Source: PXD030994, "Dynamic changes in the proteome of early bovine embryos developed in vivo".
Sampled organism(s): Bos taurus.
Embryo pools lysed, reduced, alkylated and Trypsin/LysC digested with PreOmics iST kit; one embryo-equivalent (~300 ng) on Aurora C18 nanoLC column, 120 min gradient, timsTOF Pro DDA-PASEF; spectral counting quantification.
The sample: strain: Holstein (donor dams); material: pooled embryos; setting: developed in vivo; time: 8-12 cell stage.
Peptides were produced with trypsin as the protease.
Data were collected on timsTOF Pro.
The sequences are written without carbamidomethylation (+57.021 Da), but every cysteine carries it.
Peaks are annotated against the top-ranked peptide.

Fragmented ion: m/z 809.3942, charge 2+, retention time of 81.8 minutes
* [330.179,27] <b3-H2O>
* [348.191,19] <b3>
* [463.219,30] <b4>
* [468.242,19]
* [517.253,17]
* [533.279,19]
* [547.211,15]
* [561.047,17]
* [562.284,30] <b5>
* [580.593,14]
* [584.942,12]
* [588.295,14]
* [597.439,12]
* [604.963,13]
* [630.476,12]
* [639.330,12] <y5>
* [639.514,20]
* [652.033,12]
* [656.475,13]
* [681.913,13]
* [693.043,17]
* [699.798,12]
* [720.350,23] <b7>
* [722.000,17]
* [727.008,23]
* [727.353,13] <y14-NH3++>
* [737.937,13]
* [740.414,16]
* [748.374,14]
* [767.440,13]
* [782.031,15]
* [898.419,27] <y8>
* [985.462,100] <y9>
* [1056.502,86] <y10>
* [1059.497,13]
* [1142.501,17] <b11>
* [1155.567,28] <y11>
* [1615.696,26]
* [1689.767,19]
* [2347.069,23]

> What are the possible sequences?
FSLDVASGMAYLESK
Confidence: 99%